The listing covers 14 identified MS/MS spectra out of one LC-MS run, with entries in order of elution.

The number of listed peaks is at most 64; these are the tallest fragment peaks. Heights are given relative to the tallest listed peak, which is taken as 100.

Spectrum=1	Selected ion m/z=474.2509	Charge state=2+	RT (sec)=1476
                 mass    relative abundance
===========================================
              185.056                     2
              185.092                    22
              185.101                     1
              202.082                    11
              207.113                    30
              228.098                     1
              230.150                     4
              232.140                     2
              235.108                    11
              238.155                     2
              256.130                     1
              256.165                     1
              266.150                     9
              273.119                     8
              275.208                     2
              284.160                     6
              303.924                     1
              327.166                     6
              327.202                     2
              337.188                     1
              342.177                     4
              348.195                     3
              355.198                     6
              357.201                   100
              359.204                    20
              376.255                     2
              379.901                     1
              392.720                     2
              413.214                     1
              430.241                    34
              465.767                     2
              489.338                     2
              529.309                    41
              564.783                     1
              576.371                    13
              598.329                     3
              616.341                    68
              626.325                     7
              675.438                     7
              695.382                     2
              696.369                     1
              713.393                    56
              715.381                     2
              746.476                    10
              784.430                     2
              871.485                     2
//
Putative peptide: YAPSVAPSR
Confidence: secure, 99%
Modified residues: none; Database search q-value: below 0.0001; Precursor neutral mass: 946.487 Da; Order not fixed by the main ion series: P7-R9
Fragment annotation: y3 at 359.204, y4 at 430.241, y5 at 529.309, y6 at 616.341, y7 at 713.393, y7++ at 357.201, y8 at 784.430, y8++ at 392.720, b2 at 235.108, y3-NH3 at 342.177, y4-NH3 at 413.214, y6-H2O at 598.329, y7-H2O at 695.382, y7-NH3 at 696.369, y7-H2O++ at 348.195, a2 at 207.113, internal PS at 185.092, internal APS at 256.130, internal PSV-H2O at 266.150, internal PSV at 284.160, internal APSV at 355.198

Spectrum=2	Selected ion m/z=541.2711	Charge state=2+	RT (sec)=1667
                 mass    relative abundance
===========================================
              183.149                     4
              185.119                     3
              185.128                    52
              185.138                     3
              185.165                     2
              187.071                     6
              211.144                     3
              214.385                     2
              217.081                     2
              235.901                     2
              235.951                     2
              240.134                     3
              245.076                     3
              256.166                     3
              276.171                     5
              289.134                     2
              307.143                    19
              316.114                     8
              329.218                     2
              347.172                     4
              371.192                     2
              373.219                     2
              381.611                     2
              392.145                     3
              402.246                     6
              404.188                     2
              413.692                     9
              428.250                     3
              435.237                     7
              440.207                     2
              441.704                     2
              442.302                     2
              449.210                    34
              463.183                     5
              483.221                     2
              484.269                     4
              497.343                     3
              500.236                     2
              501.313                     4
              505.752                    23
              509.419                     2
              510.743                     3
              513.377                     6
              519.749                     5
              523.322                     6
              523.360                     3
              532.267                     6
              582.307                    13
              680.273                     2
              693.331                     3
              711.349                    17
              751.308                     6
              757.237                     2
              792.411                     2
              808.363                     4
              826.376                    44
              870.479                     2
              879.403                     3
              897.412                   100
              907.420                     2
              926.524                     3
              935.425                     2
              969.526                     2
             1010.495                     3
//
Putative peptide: ALADEFKC[Carbamidomethyl]K
Confidence: secure, 99%
Modified residues: carbamidomethylation on C8; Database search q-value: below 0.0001; Precursor neutral mass: 1080.528 Da; Order not fixed by the main ion series: none
Fragment annotation: y2 at 307.143, y3 at 435.237, y4 at 582.307, y5 at 711.349, y6 at 826.376, y6++ at 413.692, y7 at 897.412, y7++ at 449.210, y8 at 1010.495, y8++ at 505.752, b2 at 185.128, b3 at 256.166, b4 at 371.192, b5 at 500.236, b8 at 935.425, y2-H2O at 289.134, y5-H2O++ at 347.172, y6-H2O at 808.363, y7-H2O at 879.403, y7-H2O++ at 440.207, p-H2O++ at 532.267, internal AD at 187.071, internal DE-CO at 217.081, internal DE at 245.076, internal FK at 276.171, internal ADE at 316.114, internal DEF at 392.145, internal ADEF at 463.183

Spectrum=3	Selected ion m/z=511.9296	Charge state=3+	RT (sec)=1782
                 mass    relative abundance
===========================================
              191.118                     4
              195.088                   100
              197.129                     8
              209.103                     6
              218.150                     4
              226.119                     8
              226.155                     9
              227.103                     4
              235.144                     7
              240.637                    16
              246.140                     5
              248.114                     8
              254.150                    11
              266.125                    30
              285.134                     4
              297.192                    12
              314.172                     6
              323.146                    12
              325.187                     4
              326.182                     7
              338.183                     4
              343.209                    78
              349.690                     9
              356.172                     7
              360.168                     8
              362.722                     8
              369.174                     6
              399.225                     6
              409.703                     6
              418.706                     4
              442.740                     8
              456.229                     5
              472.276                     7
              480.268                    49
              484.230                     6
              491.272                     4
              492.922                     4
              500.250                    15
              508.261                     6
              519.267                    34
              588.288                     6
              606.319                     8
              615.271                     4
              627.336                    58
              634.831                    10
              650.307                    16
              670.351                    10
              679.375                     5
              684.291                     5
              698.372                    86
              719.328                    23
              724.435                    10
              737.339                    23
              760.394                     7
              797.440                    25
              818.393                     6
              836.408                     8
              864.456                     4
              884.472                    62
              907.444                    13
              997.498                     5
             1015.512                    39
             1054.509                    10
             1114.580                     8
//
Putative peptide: GHAGPVMSVAFHPAR
Confidence: secure, 99%
Modified residues: none; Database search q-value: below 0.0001; Precursor neutral mass: 1532.767 Da; Order not fixed by the main ion series: P13-R15
Fragment annotation: y3 at 343.209, y4 at 480.268, y4++ at 240.637, y5 at 627.336, y5++ at 314.172, y6 at 698.372, y6++ at 349.690, y7 at 797.440, y7++ at 399.225, y8 at 884.472, y8++ at 442.740, y9 at 1015.512, y9++ at 508.261, y10 at 1114.580, y11++ at 606.319, y12++ at 634.831, y13++ at 670.351, y14+++ at 492.922, b2 at 195.088, b3 at 266.125, b4 at 323.146, b6 at 519.267, b7 at 650.307, b8 at 737.339, b8++ at 369.174, b9 at 836.408, b9++ at 418.706, b10 at 907.444, b11 at 1054.509, y3-NH3 at 326.182, y9-H2O at 997.498, b3-H2O at 248.114, b8-H2O at 719.328, b8-H2O++ at 360.168, b9-H2O at 818.393, b9-H2O++ at 409.703, a6 at 491.272, internal PV at 197.129, internal HA at 209.103, internal AGP at 226.119, internal GPV at 254.150, internal FH at 285.134, internal AGPV at 325.187, internal AFH at 356.172

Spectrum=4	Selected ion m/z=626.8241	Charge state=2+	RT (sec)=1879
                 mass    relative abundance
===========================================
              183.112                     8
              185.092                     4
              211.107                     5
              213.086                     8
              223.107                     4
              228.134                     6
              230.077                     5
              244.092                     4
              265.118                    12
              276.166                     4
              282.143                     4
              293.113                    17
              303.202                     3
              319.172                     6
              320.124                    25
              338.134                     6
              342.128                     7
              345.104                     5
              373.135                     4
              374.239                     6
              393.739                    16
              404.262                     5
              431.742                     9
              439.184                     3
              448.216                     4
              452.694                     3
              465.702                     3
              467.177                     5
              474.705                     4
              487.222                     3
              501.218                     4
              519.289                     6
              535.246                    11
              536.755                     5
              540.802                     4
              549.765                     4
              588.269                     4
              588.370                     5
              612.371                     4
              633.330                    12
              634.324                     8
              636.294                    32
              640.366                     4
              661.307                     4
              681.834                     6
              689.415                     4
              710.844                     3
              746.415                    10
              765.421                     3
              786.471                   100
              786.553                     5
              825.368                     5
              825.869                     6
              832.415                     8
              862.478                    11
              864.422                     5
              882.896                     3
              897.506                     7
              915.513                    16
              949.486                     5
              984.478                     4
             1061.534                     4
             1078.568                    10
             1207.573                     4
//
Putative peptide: SSYEPTTIAGVK
Confidence: secure, 99%
Modified residues: none; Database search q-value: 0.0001; Precursor neutral mass: 1251.634 Da; Order not fixed by the main ion series: T7-I8, G10-K12
Fragment annotation: y3 at 303.202, y4 at 374.239, y6 at 588.370, y7 at 689.415, y8 at 786.471, y8++ at 393.739, y9 at 915.513, y10 at 1078.568, b3 at 338.134, b4 at 467.177, y9-H2O at 897.506, b3-H2O at 320.124, a4 at 439.184, internal AGV at 228.134

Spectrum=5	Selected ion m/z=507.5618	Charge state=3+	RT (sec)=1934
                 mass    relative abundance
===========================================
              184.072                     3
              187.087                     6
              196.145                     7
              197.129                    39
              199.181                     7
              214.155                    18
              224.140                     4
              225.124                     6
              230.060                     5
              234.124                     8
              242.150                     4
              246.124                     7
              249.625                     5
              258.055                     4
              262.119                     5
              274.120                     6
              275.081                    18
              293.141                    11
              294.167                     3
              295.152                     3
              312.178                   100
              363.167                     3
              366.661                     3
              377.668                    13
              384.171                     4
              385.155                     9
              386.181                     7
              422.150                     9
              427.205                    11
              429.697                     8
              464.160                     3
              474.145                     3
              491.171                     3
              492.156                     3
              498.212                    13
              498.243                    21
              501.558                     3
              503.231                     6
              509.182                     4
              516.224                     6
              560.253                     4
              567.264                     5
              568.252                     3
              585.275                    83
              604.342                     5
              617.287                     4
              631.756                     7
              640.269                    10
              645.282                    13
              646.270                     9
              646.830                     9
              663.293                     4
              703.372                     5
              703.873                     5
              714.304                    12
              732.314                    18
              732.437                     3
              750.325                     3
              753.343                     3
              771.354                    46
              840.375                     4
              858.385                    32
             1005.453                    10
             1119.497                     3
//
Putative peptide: QIC[Carbamidomethyl]NFSWSADHR
Confidence: secure, 99%
Modified residues: carbamidomethylation on C3; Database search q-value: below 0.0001; Precursor neutral mass: 1519.664 Da; Order not fixed by the main ion series: Q1-I2, H11-R12
Fragment annotation: y2 at 312.178, y3 at 427.205, y4 at 498.243, y4++ at 249.625, y5 at 585.275, y5++ at 293.141, y6 at 771.354, y6++ at 386.181, y7 at 858.385, y7++ at 429.697, y8 at 1005.453, y8++ at 503.231, y9 at 1119.497, y9++ at 560.253, y10++ at 640.269, b2 at 242.150, b4 at 516.224, b5 at 663.293, b6 at 750.325, y2-H2O at 294.167, y2-NH3 at 295.152, y5-H2O at 567.264, y5-NH3 at 568.252, y6-H2O at 753.343, y6-NH3++ at 377.668, y7-H2O at 840.375, y10-NH3++ at 631.756, b2-H2O at 224.140, b2-NH3 at 225.124, b3-H2O at 384.171, b3-NH3 at 385.155, b4-H2O at 498.212, b5-H2O at 645.282, b5-NH3 at 646.270, b6-H2O at 732.314, a2 at 214.155, p-H2O+++ at 501.558, internal NF-CO at 234.124, internal SW-CO at 246.124, internal NF at 262.119, internal SW at 274.120, internal C[Carbamidomethyl]N at 275.081, internal C[Carbamidomethyl]NF at 422.150, internal C[Carbamidomethyl]NFS at 509.182

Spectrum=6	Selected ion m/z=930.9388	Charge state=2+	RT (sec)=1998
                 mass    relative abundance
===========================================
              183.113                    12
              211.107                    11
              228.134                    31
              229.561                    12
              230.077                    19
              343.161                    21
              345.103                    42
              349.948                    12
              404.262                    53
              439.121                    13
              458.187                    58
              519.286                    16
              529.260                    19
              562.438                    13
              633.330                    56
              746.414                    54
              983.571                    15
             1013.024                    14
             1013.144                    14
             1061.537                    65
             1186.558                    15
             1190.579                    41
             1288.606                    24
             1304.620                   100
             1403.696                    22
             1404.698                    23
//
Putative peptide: LNDDVNEEWINDKTR
Confidence: secure, 99%
Modified residues: none; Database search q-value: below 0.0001; Precursor neutral mass: 1859.863 Da; Order not fixed by the main ion series: L1-N2, E8-W9, K13-R15
Fragment annotation: y3 at 404.262, y4 at 519.286, y5 at 633.330, y6 at 746.414, y8 at 1061.537, y9 at 1190.579, y10 at 1304.620, y11 at 1403.696, b2 at 228.134, b3 at 343.161, b4 at 458.187, b2-NH3 at 211.107, internal ND at 230.077, internal NDD at 345.103, y11 iso1 at 1404.698

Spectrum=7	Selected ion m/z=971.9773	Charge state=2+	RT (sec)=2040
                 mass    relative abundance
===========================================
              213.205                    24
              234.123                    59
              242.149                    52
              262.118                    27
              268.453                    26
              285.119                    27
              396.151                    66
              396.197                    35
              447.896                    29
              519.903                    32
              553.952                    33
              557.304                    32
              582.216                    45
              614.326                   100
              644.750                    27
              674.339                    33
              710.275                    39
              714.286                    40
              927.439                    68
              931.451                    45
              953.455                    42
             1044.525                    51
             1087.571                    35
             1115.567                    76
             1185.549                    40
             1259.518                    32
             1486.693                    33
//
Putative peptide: LQQSNQEALEQLEEQR
Confidence: probable, 90%
Modified residues: none; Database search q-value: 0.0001; Precursor neutral mass: 1941.940 Da; Order not fixed by the main ion series: L1-Q2, Q3-S4, N5-E7, E10-Q11, L12-R16
Fragment annotation: y5 at 674.339, y7 at 931.451, y8 at 1044.525, y9 at 1115.567, y12 at 1486.693, b2 at 242.149

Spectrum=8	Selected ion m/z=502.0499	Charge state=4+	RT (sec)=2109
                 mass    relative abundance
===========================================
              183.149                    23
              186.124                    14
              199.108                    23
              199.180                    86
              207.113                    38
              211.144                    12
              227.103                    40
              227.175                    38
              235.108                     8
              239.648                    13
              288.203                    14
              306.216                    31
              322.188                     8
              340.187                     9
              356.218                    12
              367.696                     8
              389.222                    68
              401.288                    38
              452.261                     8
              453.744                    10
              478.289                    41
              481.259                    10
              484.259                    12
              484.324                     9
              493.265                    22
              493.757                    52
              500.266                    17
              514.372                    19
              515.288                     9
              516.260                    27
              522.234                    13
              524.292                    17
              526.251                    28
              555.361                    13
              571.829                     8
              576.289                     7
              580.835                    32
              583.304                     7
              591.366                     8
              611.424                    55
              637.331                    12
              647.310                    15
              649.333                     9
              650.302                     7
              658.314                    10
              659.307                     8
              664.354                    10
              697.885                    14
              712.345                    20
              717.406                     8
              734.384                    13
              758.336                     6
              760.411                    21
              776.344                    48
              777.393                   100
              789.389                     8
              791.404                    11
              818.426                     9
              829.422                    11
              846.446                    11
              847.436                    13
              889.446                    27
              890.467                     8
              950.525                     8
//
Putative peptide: AYPIMKKHNPTIPILLR
Confidence: probable, 90%
Modified residues: none; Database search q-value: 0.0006; Precursor neutral mass: 2004.170 Da; Order not fixed by the main ion series: A1-Y2, P3-M5, K6-I12, L16-R17
Fragment annotation: y2 at 288.203, y3 at 401.288, y4 at 514.372, y5 at 611.424, y5++ at 306.216, b2 at 235.108, b5 at 576.289, b12++ at 697.885, a2 at 207.113

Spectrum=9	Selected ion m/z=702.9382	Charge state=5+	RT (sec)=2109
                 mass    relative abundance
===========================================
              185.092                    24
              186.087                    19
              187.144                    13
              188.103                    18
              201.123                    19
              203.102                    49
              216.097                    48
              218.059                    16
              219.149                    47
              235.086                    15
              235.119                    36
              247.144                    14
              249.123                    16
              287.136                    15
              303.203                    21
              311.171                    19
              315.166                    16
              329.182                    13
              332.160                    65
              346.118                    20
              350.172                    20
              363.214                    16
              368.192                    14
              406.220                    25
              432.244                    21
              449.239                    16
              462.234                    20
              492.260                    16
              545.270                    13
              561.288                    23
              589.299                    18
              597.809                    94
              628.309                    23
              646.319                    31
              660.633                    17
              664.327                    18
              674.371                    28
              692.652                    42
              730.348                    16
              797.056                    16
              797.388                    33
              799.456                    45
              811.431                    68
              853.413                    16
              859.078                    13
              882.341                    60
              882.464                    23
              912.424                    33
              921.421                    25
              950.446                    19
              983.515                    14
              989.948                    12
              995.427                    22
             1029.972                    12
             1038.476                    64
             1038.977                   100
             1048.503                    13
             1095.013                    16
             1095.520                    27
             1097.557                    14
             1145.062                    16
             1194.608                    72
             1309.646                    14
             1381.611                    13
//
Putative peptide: TTFVNTLC[Carbamidomethyl]GQTVLPHKEC[Carbamidomethyl]DDPNTAHLEEGVK
Confidence: secure, 99%
Modified residues: carbamidomethylation on C8 and carbamidomethylation on C18; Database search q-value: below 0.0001; Precursor neutral mass: 3509.655 Da; Order not fixed by the main ion series: N5-T6, L7-Q10, T11-V12, K16-D19, G29-K31
Fragment annotation: y3 at 303.203, y4 at 432.244, y5 at 561.288, y6 at 674.371, y7 at 811.431, y7++ at 406.220, y8 at 882.464, y9 at 983.515, y9++ at 492.260, y10 at 1097.557, y11 at 1194.608, y11++ at 597.809, y12 at 1309.646, y16++ at 921.421, y17++ at 989.948, y18++ at 1038.476, y18+++ at 692.652, y19++ at 1095.013, y19+++ at 730.348, y21+++ at 797.056, b2 at 203.102, b3 at 350.172, b4 at 449.239, b6 at 664.327, y11-NH3++ at 589.299, y18-NH3++ at 1029.972, b2-H2O at 185.092, b3-H2O at 332.160, b5-H2O at 545.270, b6-H2O at 646.319, internal GQ at 186.087, internal NT-CO at 188.103, internal TV at 201.123, internal NT at 216.097, internal C[Carbamidomethyl]G at 218.059, internal FV-CO at 219.149, internal PH at 235.119, internal FV at 247.144, internal TF at 249.123, internal GQT at 287.136, internal NTL-H2O at 311.171, internal VNT at 315.166, internal NTL at 329.182, internal C[Carbamidomethyl]GQ at 346.118, internal PHK at 363.214, internal TFVN at 462.234, y21+++ iso1 at 797.388, y18++ iso1 at 1038.977, y19++ iso1 at 1095.520

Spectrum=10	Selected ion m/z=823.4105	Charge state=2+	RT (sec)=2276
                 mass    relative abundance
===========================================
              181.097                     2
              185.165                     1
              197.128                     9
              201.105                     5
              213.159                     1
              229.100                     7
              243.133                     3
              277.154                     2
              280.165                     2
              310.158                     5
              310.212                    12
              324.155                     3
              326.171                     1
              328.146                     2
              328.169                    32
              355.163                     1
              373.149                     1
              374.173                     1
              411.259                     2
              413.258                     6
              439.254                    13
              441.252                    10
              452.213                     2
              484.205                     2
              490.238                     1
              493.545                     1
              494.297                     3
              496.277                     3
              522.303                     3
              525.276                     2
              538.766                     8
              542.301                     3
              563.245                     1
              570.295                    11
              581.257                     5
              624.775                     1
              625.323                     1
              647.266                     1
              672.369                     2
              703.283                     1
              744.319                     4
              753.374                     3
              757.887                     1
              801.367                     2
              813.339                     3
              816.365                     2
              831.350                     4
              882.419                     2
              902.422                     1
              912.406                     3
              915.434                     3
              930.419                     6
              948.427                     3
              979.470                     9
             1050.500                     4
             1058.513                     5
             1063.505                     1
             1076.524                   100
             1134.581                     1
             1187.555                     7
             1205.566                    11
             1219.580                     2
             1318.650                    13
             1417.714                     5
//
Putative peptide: MPVLEPPEQEYSVK
Confidence: secure, 99%
Modified residues: none; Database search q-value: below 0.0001; Precursor neutral mass: 1644.806 Da; Order not fixed by the main ion series: Y11-K14
Fragment annotation: y4 at 496.277, y5 at 625.323, y6 at 753.374, y7 at 882.419, y8 at 979.470, y8++ at 490.238, y9 at 1076.524, y9++ at 538.766, y10 at 1205.566, y11 at 1318.650, y12 at 1417.714, y13++ at 757.887, b2 at 229.100, b3 at 328.169, b4 at 441.252, b5 at 570.295, y9-H2O at 1058.513, y10-H2O at 1187.555, b3-H2O at 310.158, a2 at 201.105, a4 at 413.258, a5 at 542.301, internal VL-CO at 185.165, internal PV at 197.128, internal VL at 213.159, internal LE at 243.133, internal PVL at 310.212, internal EPP at 324.155, internal PEQ at 355.163, internal PVLE at 439.254, internal PPEQ at 452.213, internal PEQE at 484.205, internal PPEQE at 581.257, internal PEQEY at 647.266, internal PPEQEY at 744.319

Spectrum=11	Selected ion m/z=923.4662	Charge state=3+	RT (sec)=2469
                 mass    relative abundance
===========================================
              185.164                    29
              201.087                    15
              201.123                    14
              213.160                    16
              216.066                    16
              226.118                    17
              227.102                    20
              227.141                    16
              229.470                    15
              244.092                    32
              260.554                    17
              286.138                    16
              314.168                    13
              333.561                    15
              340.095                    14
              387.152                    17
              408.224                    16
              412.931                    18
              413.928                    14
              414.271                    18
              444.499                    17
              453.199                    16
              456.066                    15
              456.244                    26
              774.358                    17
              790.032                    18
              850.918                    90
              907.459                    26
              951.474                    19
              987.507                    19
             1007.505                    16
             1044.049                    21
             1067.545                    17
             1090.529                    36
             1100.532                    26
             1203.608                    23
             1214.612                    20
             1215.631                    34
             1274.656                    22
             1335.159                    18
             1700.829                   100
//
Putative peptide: IVQDLGEEALPEAEALTEEGKEAQAK
Confidence: probable, 90%
Modified residues: none; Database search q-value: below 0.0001; Precursor neutral mass: 2767.377 Da; Order not fixed by the main ion series: I1-V2, Q3-D4, G6-E7, E8-A9, P11-E14, T17-K26
Fragment annotation: y10 at 1090.529, y11 at 1203.608, y12 at 1274.656, y16 at 1700.829, y16++ at 850.918, y17++ at 907.459, y19++ at 1007.505, y21++ at 1100.532, b2 at 213.160, b4 at 456.244, y2-NH3 at 201.123, a2 at 185.164, internal EA at 201.087, internal PE at 227.102, internal QD at 244.092, internal DLG at 286.138, internal EAL at 314.168, internal GEEA at 387.152

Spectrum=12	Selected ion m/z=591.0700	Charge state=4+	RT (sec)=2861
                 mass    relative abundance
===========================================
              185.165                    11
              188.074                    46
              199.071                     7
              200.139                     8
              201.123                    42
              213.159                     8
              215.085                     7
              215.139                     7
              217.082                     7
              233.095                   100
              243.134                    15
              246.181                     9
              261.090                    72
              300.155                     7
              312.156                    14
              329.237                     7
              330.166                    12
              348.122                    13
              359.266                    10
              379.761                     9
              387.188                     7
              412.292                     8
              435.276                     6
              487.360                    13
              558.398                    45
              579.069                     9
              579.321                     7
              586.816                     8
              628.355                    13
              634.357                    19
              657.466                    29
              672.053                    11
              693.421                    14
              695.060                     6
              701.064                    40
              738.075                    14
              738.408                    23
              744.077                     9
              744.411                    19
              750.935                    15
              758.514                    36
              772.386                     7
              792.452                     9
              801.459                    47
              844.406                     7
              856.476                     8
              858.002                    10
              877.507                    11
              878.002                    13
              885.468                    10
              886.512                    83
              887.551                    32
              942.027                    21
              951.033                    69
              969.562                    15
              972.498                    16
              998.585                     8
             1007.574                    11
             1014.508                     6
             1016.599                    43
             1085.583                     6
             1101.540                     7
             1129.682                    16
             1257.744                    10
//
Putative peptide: MESLEGLTDKQIEETVAKLVK
Confidence: secure, 99%
Modified residues: none; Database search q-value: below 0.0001; Precursor neutral mass: 2360.251 Da; Order not fixed by the main ion series: V20-K21
Fragment annotation: y2 at 246.181, y3 at 359.266, y4 at 487.360, y5 at 558.398, y6 at 657.466, y6++ at 329.237, y7 at 758.514, y7++ at 379.761, y8 at 887.551, y9 at 1016.599, y10 at 1129.682, y11 at 1257.744, y12++ at 693.421, y13++ at 750.935, y14++ at 801.459, y15++ at 858.002, y16++ at 886.512, y17++ at 951.033, y17+++ at 634.357, y18++ at 1007.574, y18+++ at 672.053, y19+++ at 701.064, y20+++ at 744.077, b2 at 261.090, b3 at 348.122, y8-H2O++ at 435.276, y9-H2O at 998.585, y14-H2O++ at 792.452, y16-H2O++ at 877.507, y16-NH3++ at 878.002, y17-H2O++ at 942.027, a2 at 233.095, p-NH3++++ at 586.816, internal LV-CO at 185.165, internal ES-H2O at 199.071, internal AK at 200.139, internal SL at 201.123, internal LV at 213.159, internal LT at 215.139, internal ES at 217.082, internal LE at 243.134, internal LEG at 300.155, internal ESL-H2O at 312.156, internal ESL at 330.166, internal SLEG at 387.188, internal VAKL at 412.292, y20+++ iso1 at 744.411

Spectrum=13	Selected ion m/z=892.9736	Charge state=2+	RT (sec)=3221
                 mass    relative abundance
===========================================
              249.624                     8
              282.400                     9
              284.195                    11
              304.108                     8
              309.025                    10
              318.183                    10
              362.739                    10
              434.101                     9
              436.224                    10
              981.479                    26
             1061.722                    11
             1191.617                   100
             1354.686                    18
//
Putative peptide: FGLLYPLPMGYSLTGR
Confidence: probable, 90%
Modified residues: none; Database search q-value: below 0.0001; Precursor neutral mass: 1783.933 Da; Order not fixed by the main ion series: F1-L3, P6-L7, P8-R16
Fragment annotation: y9 at 981.479, y11 at 1191.617, y12 at 1354.686, b3 at 318.183, internal GLL at 284.195

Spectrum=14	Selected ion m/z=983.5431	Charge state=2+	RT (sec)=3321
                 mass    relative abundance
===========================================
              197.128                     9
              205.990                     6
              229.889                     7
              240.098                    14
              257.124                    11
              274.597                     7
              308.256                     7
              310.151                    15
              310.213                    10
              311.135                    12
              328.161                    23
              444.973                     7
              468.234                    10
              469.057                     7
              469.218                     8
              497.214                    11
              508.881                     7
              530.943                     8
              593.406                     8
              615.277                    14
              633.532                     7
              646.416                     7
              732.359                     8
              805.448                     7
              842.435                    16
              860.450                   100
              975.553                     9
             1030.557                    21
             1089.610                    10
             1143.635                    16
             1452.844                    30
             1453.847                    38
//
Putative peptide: QQAWPVLLGLPPFGTDVK
Confidence: probable, 90%
Modified residues: none; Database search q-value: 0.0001; Precursor neutral mass: 1965.072 Da; Order not fixed by the main ion series: P5-L7, G9-L10, P11-K18
Fragment annotation: y8 at 860.450, y10 at 1030.557, y11 at 1143.635, y14 at 1452.844, b2 at 257.124, b3 at 328.161, y8-H2O at 842.435, b2-NH3 at 240.098, b3-H2O at 310.151, b3-NH3 at 311.135, b4-NH3 at 497.214, b10-NH3 at 1089.610, internal PV at 197.128, internal PVL at 310.213, internal PPFGTD at 615.277, y14 iso1 at 1453.847

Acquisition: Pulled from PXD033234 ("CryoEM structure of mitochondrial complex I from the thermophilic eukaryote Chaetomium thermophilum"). Sample origin: Thermochaetoides thermophila. Mitochondrial complex I was purified from the thermophilic fungus Chaetomium thermophilum for a cryo-EM structure study. A single proteomic run checks the protein composition of the purified complex. Conditions of this sample: material: purified mitochondrial complex I. Peptides were produced with trypsin as the protease. Precursors were fragmented using HCD; instrument: Orbitrap Fusion Lumos.